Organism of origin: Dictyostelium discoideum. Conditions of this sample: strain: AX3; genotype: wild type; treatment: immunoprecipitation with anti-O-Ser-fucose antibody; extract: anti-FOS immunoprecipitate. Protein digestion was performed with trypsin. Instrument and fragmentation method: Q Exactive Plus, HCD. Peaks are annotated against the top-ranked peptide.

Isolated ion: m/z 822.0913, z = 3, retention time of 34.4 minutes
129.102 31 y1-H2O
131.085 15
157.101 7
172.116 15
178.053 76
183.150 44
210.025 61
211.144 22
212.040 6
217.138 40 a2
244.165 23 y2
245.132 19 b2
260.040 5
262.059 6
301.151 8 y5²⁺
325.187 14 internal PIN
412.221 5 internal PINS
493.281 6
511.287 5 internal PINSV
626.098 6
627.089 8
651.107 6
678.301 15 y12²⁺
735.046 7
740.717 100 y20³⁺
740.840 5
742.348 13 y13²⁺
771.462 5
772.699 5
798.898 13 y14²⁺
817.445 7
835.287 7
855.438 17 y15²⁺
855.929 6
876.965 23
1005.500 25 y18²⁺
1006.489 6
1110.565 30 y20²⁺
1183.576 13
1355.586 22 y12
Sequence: MLPINSVILKPSNNNNNNDQPK
Estimated probability: 0.90
Mods: none; Chemical formula: C104H174N32O35S; Calculated monoisotopic mass: 2463.2540 Da; Precursor error: -0.8 ppm; Protein's organism: Dictyostelium discoideum; Measured neutral mass: 2463.252 Da; Cleavage: one end was not made by the enzyme; Residues the ladder does not order: M1-L2, P3-I4, N5-V7, P11-N17, N18-Q20, P21-K22